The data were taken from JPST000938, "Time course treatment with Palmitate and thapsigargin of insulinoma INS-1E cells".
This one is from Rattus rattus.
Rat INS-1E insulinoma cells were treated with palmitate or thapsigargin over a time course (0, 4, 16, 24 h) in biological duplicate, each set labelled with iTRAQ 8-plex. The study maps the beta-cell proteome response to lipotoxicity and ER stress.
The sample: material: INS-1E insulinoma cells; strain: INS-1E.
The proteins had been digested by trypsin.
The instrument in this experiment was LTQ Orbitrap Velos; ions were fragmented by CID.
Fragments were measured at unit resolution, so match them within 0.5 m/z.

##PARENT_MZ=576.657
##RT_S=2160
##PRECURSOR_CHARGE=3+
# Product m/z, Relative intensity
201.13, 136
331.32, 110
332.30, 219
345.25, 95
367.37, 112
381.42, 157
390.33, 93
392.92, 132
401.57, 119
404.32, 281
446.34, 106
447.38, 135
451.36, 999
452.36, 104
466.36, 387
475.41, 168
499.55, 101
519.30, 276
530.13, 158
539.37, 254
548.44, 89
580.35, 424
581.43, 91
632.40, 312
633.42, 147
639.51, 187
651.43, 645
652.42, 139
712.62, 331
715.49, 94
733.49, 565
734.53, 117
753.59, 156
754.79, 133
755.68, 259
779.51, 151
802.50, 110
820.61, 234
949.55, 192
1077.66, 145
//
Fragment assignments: {"451.36": "y1+", "580.35": "y2+", "651.43": "y3+", "779.51": "y4+", "390.33": "y4++", "404.32": "b1+", "519.30": "b2+", "632.40": "b3+", "733.49": "b4+", "367.37": "b4++", "820.61": "b5+", "949.55": "b6+", "475.41": "b6++", "1077.66": "b7+", "539.37": "b7++", "639.51": "b9++", "715.49": "b4-H2O+", "802.50": "b5-H2O+", "466.36": "b6-H2O++", "452.36": "y1+ isotope", "581.43": "y2+ isotope", "652.42": "y3+ isotope", "734.53": "b4+ isotope"}
Assignment: [iTRAQ8plex]-VDLTSEQAEK[iTRAQ8plex]
Probability correct: 99%
Elemental formula: C60[13C]14H126N18[15N]2O26
Backbone bonds with an ion: 9 of 9
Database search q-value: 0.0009
Stretches of unproven order: none